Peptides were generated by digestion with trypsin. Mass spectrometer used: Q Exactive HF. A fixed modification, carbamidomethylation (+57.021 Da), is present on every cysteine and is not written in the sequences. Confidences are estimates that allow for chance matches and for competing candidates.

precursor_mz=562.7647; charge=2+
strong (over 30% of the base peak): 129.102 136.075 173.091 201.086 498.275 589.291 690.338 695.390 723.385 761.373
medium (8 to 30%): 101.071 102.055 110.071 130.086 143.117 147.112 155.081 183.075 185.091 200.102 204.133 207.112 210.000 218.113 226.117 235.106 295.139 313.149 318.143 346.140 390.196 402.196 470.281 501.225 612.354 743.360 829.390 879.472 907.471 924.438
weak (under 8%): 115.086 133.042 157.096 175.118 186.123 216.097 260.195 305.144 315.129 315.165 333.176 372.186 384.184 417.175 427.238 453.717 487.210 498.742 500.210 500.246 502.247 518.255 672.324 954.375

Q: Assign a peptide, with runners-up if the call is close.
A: EAYATAQGEGK
Confidence: confident, 99%

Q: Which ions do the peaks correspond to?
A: imm Q 101.07; a1+ 102.06; y1-H2O+ 129.10; y1-NH3+ 130.09; imm Y 136.08; y1+ 147.11; a2+ 173.09; b2-H2O+ 183.08; y2-H2O+ 186.12; internal AQ 200.10; b2+ 201.09; y2+ 204.13; internal AY-CO 207.11; internal AY 235.11; internal QGE 315.13; y3-H2O+ 315.17; y3+ 333.18; b3-H2O+ 346.14; y4-H2O+ 372.19; y4+ 390.20; b4-H2O+ 417.18; y9-H2O++ 453.72; y5-H2O+ 500.25; y5-NH3+ 501.23; y5+ 518.26; y6+ 589.29; y7-H2O+ 672.32; y7+ 690.34; y8-H2O+ 743.36; y8+ 761.37; y9+ 924.44

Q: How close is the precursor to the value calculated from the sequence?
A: The calculated m/z equals 562.7646; accordingly, the error equals +0.2 ppm.

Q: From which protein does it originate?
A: Calcium homeostasis modulator protein 5-like (LOC116301462, A0A6P8II93, Actinia tenebrosa), residues 227 to 237.